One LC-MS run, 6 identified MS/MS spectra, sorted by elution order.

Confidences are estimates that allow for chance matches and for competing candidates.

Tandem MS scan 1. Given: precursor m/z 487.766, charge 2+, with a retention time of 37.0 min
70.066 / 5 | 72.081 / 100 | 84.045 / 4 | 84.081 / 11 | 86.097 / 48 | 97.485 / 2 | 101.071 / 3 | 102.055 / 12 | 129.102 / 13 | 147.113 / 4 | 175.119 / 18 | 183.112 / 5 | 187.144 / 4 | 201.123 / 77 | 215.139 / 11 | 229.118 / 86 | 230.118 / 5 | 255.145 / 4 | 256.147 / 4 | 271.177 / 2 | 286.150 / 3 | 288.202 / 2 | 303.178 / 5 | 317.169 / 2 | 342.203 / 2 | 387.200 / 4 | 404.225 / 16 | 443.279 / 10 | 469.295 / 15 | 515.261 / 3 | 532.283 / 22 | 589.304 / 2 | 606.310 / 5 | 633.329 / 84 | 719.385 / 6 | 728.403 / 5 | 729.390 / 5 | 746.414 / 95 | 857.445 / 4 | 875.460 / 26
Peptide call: VEITQTQR
Conf.: 0.99
Formula: C40H71N13O15 | Intensity explained: 87% | Cleavages seen: 7 of 7
Explained peaks: 175.119 (y1), 303.178 (y2), 404.225 (y3), 532.283 (y4), 633.329 (y5), 317.169 (y5^2), 746.414 (y6), 875.460 (y7), 229.118 (b2), 342.203 (b3), 286.150 (y2-NH3), 387.200 (y3-NH3), 515.261 (y4-NH3), 728.403 (y6-H2O), 729.390 (y6-NH3), 857.445 (y7-H2O), 201.123 (a2), 187.144 (internal IT-CO), 215.139 (internal IT), 72.081 (immonium V), 84.045 (immonium E-H2O), 86.097 (immonium L/I), 101.071 (immonium Q), 102.055 (immonium E)

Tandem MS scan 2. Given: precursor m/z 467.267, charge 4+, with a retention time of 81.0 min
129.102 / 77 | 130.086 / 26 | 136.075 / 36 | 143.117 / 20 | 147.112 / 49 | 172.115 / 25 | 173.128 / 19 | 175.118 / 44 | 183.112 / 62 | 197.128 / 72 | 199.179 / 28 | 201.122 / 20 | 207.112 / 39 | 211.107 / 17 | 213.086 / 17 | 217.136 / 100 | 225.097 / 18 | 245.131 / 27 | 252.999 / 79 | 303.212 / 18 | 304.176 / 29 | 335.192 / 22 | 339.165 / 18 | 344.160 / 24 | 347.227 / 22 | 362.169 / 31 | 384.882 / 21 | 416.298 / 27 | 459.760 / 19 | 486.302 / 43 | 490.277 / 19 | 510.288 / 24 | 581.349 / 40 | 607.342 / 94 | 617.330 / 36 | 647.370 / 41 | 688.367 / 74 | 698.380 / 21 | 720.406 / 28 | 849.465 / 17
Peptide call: KAPHKENLVELPYTVK
Conf.: 0.90
Formula: C86H140N22O24 | Intensity explained: 35% | Cleavages seen: 6 of 15
Explained peaks: 147.112 (y1), 347.227 (y3), 510.288 (y4), 607.342 (y5), 304.176 (y5^2), 849.465 (y7), 459.760 (b8^2), 129.102 (y1-H2O), 130.086 (y1-NH3), 183.112 (b2-NH3), 344.160 (internal PYT-H2O), 362.169 (internal PYT), 136.075 (immonium Y)

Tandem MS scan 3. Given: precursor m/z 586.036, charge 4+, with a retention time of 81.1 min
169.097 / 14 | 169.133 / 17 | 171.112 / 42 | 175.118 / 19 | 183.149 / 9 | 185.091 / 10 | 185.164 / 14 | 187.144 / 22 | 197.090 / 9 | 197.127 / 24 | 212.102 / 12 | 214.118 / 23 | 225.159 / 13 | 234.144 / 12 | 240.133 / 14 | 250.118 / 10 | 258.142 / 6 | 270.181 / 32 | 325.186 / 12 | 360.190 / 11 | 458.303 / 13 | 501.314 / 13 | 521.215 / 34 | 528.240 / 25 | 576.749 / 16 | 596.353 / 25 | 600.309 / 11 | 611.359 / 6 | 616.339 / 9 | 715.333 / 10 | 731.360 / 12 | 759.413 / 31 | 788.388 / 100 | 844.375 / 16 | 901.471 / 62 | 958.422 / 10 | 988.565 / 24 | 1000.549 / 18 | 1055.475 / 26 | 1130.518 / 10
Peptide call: VNYWKPSSPLNPNEDTQHSK
Conf.: 0.90
Formula: C103H153N29O34 | Intensity explained: 20% | Cleavages seen: 7 of 19
Explained peaks: 234.144 (y2), 600.309 (y5), 715.333 (y6), 844.375 (y7), 958.422 (y8), 1055.475 (y9), 528.240 (y9^2), 214.118 (b2), 576.749 (y10-NH3^2), 197.090 (b2-NH3)

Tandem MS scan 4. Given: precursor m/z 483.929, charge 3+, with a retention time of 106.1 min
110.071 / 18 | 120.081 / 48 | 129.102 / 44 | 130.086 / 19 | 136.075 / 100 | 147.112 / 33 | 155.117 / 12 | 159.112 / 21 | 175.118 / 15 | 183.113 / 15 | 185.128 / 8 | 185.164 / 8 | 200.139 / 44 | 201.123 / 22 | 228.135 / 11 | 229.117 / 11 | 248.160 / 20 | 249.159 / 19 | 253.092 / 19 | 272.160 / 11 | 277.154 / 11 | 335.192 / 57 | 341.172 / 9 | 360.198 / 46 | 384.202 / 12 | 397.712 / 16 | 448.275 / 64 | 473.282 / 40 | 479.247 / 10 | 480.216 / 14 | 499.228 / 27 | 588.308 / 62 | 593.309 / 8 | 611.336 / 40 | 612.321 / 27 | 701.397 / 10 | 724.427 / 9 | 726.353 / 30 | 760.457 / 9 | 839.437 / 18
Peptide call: FVHDINLYLSTK
Conf.: 0.99
Formula: C68H104N16O19 | Intensity explained: 69% | Cleavages seen: 8 of 11
Explained peaks: 147.112 (y1), 248.160 (y2), 335.192 (y3), 448.275 (y4), 611.336 (y5), 724.427 (y6), 384.202 (b3), 499.228 (b4), 726.353 (b6), 839.437 (b7), 129.102 (y1-H2O), 130.086 (y1-NH3), 183.113 (internal LS-H2O), 200.139 (internal IN-CO), 201.123 (internal LS), 228.135 (internal IN), 229.117 (internal DI), 249.159 (internal LY-CO), 253.092 (internal HD), 277.154 (internal LY), 480.216 (internal HDIN), 110.071 (immonium H), 120.081 (immonium F), 136.075 (immonium Y)

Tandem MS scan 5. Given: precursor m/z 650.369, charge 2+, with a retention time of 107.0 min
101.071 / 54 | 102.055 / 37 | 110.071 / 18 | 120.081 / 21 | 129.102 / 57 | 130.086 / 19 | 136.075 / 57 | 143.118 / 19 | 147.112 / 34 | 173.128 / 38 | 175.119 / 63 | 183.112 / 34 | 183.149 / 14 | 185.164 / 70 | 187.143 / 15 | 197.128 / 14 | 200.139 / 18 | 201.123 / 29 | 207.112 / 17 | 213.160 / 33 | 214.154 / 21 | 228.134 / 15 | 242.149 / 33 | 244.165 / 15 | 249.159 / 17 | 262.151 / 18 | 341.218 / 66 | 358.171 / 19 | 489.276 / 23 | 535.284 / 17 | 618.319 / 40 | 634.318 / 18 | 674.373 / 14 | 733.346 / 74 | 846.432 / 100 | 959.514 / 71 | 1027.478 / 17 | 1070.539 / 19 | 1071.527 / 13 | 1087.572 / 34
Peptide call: VLQIIDESNLR
Conf.: 0.99
Formula: C56H98N16O19 | Intensity explained: 62% | Cleavages seen: 7 of 10
Explained peaks: 175.119 (y1), 489.276 (y4), 618.319 (y5), 733.346 (y6), 846.432 (y7), 959.514 (y8), 1087.572 (y9), 213.160 (b2), 341.218 (b3), 358.171 (y6-H2O^2), 1070.539 (y9-NH3), 535.284 (y9-H2O^2), 185.164 (a2), 200.139 (internal NL-CO), 214.154 (internal LQ-CO), 228.134 (internal NL), 242.149 (internal LQ), 101.071 (immonium Q), 102.055 (immonium E)

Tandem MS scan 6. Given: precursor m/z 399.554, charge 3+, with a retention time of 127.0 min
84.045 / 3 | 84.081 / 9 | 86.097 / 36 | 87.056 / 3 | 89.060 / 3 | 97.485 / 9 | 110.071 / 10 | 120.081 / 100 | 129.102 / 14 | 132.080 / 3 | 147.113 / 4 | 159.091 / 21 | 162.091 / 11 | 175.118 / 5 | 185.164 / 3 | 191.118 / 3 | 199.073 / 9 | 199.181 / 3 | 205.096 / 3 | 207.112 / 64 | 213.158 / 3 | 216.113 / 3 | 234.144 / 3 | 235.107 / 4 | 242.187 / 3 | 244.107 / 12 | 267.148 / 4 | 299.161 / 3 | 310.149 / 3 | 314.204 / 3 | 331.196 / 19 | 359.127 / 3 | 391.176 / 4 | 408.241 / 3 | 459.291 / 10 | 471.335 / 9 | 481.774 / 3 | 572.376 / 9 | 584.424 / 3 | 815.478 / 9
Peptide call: SFFGWLKPSK
Conf.: 0.99
Formula: C60H85N13O13 | Intensity explained: 78% | Cleavages seen: 7 of 9
Explained peaks: 147.113 (y1), 234.144 (y2), 331.196 (y3), 459.291 (y4), 572.376 (y5), 815.478 (y7), 408.241 (y7^2), 481.774 (y8^2), 235.107 (b2), 129.102 (y1-H2O), 207.112 (a2), 205.096 (internal FG), 216.113 (internal GW-CO), 242.187 (internal LK), 244.107 (internal GW), 391.176 (internal FGW), 84.081 (immonium K-NH3), 86.097 (immonium L/I), 120.081 (immonium F), 159.091 (immonium W)

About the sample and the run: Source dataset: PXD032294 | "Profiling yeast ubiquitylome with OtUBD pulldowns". Source species: Saccharomyces cerevisiae. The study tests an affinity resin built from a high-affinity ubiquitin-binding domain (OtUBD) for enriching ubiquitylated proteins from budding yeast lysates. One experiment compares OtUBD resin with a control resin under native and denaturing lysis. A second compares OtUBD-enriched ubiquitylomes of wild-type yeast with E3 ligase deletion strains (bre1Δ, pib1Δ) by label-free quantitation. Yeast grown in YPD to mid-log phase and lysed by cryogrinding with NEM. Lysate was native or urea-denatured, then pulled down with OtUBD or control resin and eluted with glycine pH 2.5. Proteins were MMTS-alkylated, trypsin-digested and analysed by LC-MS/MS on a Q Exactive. The sample: material: whole cell lysate, affinity pulldown eluate; medium: YPD; time: mid-exponential phase. Digestion of the proteins employed trypsin. Spectra from Q Exactive.